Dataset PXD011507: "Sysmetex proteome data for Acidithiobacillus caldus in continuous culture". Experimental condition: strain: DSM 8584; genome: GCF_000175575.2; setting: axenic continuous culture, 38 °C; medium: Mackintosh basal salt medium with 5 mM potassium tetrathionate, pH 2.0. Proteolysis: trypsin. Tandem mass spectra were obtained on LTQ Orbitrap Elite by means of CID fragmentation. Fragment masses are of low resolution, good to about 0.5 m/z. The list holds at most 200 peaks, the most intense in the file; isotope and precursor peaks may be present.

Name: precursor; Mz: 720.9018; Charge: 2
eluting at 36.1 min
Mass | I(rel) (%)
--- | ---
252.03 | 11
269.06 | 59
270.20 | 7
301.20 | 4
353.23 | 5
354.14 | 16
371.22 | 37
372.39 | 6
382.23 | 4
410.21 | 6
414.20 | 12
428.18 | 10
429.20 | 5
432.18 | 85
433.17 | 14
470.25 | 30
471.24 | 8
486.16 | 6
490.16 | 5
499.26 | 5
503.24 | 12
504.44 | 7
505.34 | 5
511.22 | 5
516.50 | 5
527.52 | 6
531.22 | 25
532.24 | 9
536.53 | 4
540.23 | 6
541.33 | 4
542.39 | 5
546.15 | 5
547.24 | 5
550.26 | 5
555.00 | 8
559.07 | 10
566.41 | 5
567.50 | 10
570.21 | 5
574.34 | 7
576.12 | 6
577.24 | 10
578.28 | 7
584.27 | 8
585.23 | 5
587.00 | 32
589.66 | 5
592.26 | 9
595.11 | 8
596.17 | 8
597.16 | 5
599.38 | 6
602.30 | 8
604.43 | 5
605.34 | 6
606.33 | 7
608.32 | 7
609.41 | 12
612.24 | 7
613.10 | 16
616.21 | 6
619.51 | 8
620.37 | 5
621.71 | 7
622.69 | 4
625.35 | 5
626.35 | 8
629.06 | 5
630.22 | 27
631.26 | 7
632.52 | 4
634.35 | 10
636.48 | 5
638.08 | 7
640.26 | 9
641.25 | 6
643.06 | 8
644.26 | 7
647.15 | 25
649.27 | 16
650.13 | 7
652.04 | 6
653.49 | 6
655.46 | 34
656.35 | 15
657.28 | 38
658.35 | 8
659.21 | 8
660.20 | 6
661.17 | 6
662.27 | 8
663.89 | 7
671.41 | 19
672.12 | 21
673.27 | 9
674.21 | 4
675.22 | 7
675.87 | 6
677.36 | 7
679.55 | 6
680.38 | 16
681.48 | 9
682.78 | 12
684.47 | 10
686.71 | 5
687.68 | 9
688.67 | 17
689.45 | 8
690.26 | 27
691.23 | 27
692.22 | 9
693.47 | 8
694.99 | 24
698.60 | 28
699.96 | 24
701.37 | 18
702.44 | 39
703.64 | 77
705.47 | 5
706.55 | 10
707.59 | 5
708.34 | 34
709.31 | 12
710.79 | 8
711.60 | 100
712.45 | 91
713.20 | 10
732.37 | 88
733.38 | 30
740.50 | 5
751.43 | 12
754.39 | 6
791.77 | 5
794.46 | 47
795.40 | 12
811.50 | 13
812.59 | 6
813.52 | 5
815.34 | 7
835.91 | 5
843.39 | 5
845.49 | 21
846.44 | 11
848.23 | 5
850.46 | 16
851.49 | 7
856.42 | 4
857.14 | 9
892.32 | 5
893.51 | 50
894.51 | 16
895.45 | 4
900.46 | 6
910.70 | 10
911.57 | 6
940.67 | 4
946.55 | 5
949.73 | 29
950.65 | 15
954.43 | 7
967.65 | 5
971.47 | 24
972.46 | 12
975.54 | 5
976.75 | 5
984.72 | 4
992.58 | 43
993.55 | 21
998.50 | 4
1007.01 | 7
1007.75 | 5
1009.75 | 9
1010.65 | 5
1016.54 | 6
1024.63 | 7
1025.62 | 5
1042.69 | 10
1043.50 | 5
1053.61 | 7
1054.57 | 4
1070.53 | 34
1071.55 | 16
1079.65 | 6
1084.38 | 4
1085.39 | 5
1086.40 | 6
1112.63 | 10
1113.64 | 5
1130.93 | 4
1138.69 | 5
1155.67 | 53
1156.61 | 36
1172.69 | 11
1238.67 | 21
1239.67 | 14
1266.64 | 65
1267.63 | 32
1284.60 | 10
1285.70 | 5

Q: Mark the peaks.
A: y3 = 371.22 | y4 = 470.25 | y5 = 626.35 | y6 = 740.50 | y7 = 811.50 | y9 = 1009.75 | y10 = 1172.69 | y10(2+) = 587.00 | y11(2+) = 655.46 | b2 = 269.06 | b3 = 432.18 | b4 = 531.22 | b5 = 630.22 | b6 = 701.37 | b7 = 815.34 | b8 = 971.47 | b9 = 1070.53 | b11 = 1266.64 | y3-18 = 353.23 | b3-18 = 414.20 | b5-18 = 612.24 | b8-17 = 954.43 | a4 = 503.24 | a5 = 602.30 | p-18(2+) = 711.60 | y3 M+1 = 372.39 | b3 M+1 = 433.17 | y4 M+1 = 471.24 | b4 M+1 = 532.24 | b5 M+1 = 631.26 | y7 M+1 = 812.59 | b8 M+1 = 972.46 | y9 M+1 = 1010.65 | b9 M+1 = 1071.55 | b11 M+1 = 1267.63

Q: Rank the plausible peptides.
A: MHYVVANRVPVR
Assignment confidence: confident, 99%